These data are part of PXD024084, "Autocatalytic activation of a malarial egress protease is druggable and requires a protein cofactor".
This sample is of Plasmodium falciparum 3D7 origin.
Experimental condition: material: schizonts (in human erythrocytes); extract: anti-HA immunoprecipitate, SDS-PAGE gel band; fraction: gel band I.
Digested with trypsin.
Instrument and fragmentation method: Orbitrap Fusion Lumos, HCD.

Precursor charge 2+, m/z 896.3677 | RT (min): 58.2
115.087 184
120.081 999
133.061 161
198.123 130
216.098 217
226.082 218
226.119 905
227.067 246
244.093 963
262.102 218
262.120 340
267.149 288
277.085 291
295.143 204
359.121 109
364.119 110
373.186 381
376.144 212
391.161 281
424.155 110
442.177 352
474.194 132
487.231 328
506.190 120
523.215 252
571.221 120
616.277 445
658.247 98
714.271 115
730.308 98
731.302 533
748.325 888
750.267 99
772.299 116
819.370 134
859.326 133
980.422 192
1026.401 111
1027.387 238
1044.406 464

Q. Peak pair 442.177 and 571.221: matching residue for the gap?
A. The two peaks differ by 129.044; this matches glutamate (E), residue mass 129.043.

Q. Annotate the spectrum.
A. immonium F (120.081) | y2-H2O (244.093) | internal-PQ (226.119) | y6 (748.325) | y6-NH3 (731.302) | b9 (1044.406) | internal-PQF (373.186) | b3 (442.177) | internal-FN (262.120) | internal-PQFN (487.231) | internal-M(ox)E (277.085) | a2 (267.149) | internal-FNE (391.161) | y4 (523.215) | b9-NH3 (1027.387) | y2 (262.102) | y3 (376.144) | b2 (295.143) | y1 (133.061) | y7 (819.370) | b7 (859.326) | internal-PQ-CO (198.123) | y4-NH3 (506.190) | b4 (571.221) | b6 (772.299) | b9-H2O (1026.401) | internal-M(ox)ES (364.119) | internal-FM(ox)E (424.155) | y3-NH3 (359.121) | y6-H2O (730.308) | b5 (658.247)

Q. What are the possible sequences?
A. FFM(ox)ESNSNAPQFNEN
Chance of being right: 0.99

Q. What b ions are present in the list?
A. b2, b3, b4, b5, b6, b7 and b9.

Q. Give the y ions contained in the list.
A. y1, y2, y3, y4, y6 and y7.

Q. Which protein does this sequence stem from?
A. Merozoite surface protein MSA180 (PF3D7_1014100, Q8IJQ4), residues 1348 to 1362.

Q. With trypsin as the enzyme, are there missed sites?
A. None were missed.